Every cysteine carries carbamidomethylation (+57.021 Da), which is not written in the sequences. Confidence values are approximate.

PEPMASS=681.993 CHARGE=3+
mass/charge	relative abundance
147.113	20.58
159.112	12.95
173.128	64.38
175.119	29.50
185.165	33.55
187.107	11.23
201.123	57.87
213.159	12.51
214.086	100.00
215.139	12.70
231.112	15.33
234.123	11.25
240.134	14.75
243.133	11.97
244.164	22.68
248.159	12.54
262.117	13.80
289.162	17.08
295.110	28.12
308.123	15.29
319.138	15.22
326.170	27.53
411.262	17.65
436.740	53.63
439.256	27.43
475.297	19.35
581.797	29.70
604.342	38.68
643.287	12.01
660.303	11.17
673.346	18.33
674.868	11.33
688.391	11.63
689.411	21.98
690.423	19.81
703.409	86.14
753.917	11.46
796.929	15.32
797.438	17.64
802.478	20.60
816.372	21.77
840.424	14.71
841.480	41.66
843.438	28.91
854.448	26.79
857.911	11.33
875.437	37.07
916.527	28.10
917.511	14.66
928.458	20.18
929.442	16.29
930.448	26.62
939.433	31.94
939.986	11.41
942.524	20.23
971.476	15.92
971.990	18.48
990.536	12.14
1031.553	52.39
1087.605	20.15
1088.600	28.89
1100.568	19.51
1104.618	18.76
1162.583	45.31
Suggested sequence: FM[+15.9949]ATNDLM[+15.9949]TELQKDNIK
Confidence in the match: very likely
Modifications: oxidation on M2 and oxidation on M8
Chemical formula: C86H142N22O31S2
Calculated mass: 2042.9653 Da
Backbone bonds with an ion: 4 of 16
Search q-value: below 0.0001
Taxon: Nasonia vitripennis
Neutral mass: 2042.957 Da
Residues the ladder does not order: F1-M2, A3-D6, L7-M8, T9-I16
Peak annotations: 841.480 [y7-NH3], 875.437 [y15^2], 843.438 [y15-CH4SO^2], 1088.600 [y9], 295.110 [b2], 147.113 [y1], 231.112 [b2-CH4SO], 674.868 [y11^2]

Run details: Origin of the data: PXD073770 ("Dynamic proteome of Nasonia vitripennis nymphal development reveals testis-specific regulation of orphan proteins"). The analysed material came from Nasonia vitripennis. Proteins were subjected to digestion with trypsin. MS used: Q Exactive HF.